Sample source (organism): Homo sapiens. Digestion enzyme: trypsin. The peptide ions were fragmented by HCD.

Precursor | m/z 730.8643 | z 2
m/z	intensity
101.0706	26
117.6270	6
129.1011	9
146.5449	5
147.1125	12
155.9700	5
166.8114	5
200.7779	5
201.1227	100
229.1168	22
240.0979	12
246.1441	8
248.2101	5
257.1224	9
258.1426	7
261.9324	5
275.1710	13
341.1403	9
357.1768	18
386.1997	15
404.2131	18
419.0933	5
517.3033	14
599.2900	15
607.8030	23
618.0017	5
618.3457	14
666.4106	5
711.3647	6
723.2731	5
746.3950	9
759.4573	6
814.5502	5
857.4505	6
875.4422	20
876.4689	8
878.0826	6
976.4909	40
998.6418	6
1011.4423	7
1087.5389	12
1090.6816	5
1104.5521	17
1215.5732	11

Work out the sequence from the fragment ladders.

The 2+ precursor at m/z 730.8643 corresponds to a neutral mass of 1459.714 Da.

Here is the y series, read from the C-terminus and starting from water plus a proton (19.018):
y1 147.1125: +128.0947 = K
y2 275.1710: +128.0585 = Q
y3 404.2131: +129.0421 = E
y4 517.3033: +113.0902 = L/I
y5 618.3457: +101.0424 = T
y6 746.3950: +128.0493 = Q
y7 875.4422: +129.0472 = E
y8 976.4909: +101.0487 = T
y9 1104.5521: +128.0612 = Q
From the last y ion to the whole peptide (MH+): 356.17 = residues not identified by this step

We read the b series from the N-terminus, starting from a proton (1.007):
b2 229.1168: +228.1095 = perhaps D + L/I, or E + V, or M + P (order unknown)
b3 357.1768: +128.0600 = Q

Partial sequence: [228.1095 Da]QQTEQTLEQK. L = Leu or Ile.

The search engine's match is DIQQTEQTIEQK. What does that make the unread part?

DI accounts for the 228.1095 gap (calc. 228.111).
The whole peptide comes to 1459.715 Da, against 1459.714 measured.

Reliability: near certain, 99%
Assignments: {"101.0706": "immonium Q", "129.1011": "y1-H2O", "147.1125": "y1", "201.1227": "a2", "229.1168": "b2", "257.1224": "int QQ", "258.1426": "y2-NH3", "275.1710": "y2", "357.1768": "b3", "386.1997": "y3-H2O", "404.2131": "y3", "517.3033": "y4", "607.8030": "y10-H2O++", "618.3457": "y5", "746.3950": "y6", "875.4422": "y7", "976.4909": "y8", "1104.5521": "y9", "1215.5732": "y10-NH3"}